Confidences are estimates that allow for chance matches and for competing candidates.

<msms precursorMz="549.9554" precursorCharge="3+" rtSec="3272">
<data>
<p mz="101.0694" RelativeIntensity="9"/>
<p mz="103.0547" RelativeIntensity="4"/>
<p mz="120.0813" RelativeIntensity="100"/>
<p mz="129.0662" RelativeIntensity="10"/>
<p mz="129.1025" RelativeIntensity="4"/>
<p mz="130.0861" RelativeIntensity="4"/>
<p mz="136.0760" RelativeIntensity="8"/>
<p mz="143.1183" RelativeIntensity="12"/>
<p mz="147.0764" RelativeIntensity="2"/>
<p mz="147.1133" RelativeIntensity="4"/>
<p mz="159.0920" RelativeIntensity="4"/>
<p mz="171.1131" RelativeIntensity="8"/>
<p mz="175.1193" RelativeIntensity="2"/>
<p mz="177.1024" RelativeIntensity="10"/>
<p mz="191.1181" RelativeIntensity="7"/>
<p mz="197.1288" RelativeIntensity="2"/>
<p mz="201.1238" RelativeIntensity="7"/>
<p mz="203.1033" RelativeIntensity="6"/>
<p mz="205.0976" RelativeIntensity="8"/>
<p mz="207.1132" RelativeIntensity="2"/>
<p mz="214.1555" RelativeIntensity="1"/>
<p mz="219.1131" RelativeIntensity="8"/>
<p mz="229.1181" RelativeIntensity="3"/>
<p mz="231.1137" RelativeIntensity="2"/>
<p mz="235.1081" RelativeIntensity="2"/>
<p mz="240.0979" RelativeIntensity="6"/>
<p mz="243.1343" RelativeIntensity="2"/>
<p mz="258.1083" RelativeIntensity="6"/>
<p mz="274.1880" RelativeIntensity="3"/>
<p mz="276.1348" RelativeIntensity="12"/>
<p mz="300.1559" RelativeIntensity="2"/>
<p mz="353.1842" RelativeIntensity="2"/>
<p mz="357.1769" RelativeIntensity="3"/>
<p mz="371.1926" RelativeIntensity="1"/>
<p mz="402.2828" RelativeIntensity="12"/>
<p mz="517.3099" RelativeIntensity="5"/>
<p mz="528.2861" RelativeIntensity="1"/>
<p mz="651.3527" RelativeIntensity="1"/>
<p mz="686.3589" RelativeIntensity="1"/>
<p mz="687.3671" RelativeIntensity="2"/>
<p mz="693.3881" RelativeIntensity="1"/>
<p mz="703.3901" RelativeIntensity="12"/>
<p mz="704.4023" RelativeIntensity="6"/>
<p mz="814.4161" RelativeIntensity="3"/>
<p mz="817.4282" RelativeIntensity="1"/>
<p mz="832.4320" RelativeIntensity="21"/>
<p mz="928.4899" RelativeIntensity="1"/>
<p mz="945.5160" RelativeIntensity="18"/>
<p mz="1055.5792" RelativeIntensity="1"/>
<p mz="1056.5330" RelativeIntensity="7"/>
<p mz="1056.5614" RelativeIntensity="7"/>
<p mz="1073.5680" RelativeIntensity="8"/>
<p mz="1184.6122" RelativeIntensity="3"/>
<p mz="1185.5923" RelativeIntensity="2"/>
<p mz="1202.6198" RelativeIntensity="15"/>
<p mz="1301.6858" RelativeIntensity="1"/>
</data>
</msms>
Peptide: AGFAVEQLEWDRVK
Probability: 0.99
Chemical formula: C75H114N20O22; Precursor mass error: +1.6 ppm; Explained intensity: 85%; Bonds covered: 11 of 13; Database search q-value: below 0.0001; Neutral mass: 1646.844 Da; Residues whose order the peaks leave open: A1-G2, R12-V13
Assigned peaks:
a2	101.0694
imm(F)	120.0813
b2	129.0662
y1-H2O	129.1025
y1-NH3	130.0861
internal AV-CO	143.1183
y1	147.1133
imm(W)	159.0920
internal AV	171.1131
internal GF-CO	177.1024
internal FA-CO	191.1181
internal VE-CO	201.1238
internal GF	205.0976
internal FA	219.1131
internal VE	229.1181
internal EQ-H2O	240.0979
internal LE	243.1343
internal EQ	258.1083
b3	276.1348
internal AVE	300.1559
internal EQL-H2O	353.1842
internal VEQ	357.1769
internal EQL	371.1926
y3	402.2828
y4	517.3099
y8-H2O^2+	528.2861
y10^2+	651.3527
y5-NH3	686.3589
y5	703.3901
y6-H2O	814.4161
y6	832.4320
y7-NH3	928.4899
y7	945.5160
y8	1073.5680
y9-H2O	1184.6122
y9-NH3	1185.5923
y9	1202.6198
y10	1301.6858

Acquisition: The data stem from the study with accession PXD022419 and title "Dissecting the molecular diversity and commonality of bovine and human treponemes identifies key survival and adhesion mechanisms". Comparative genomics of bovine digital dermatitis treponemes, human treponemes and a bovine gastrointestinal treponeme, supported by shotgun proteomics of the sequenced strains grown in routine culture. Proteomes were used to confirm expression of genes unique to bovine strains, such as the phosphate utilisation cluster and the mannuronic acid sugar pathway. Recorded for this sample: material: cell pellet. Cleavage enzyme: trypsin. The instrument was Q Exactive.